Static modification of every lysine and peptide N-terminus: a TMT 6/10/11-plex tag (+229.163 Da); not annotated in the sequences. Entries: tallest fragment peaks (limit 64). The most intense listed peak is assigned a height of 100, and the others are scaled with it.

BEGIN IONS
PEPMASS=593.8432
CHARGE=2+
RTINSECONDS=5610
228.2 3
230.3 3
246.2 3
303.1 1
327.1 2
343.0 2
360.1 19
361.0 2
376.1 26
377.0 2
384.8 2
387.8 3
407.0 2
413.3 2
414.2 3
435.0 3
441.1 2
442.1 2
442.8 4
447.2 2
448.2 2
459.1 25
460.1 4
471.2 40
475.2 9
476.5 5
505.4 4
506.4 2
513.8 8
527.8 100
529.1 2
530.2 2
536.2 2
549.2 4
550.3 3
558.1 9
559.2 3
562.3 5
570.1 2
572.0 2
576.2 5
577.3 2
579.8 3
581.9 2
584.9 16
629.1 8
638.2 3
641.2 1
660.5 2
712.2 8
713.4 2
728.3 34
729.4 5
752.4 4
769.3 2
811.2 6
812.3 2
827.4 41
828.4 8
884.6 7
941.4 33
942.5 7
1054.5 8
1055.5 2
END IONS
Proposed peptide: NWVVVGGLN - 0.99
Modified residues: only the fixed ones
Monoisotopic mass: 1185.6709 Da
Intensity explained: 43%
Bond coverage: 5 of 8
From protein: Large ribosomal subunit protein uL24m (MRPL24, Q96A35)
Location: 84-92
Termini: one end was not made by the enzyme
Order not shown by the fragments: N1-V3
Explained peaks: 343.0 (y4-NH3), 360.1 (y4), 361.0 (y4 isotope), 442.1 (y5-NH3), 459.1 (y5), 460.1 (y5 isotope), 558.1 (y6), 559.2 (y6 isotope), 584.9 (parent-H2O++), 629.1 (b3), 728.3 (b4), 729.4 (b4 isotope), 827.4 (b5), 828.4 (b5 isotope), 941.4 (b7), 942.5 (b7 isotope), 1054.5 (b8), 1055.5 (b8 isotope)

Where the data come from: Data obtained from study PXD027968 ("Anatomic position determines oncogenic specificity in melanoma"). Species of origin: Homo sapiens. Conditions of this sample: strain: WM3918; material: melanoma cells; genotype: CRKL overexpression; extract: anti-V5 immunoprecipitation; multiplexed groups: V5-tagged CRKL bait (6 replicates) and untagged CRKL control (5 replicates). Proteins were proteolysed with trypsin. Run on Orbitrap Fusion Lumos, fragmented with CID. Expect fragment mass errors of up to 0.5 m/z.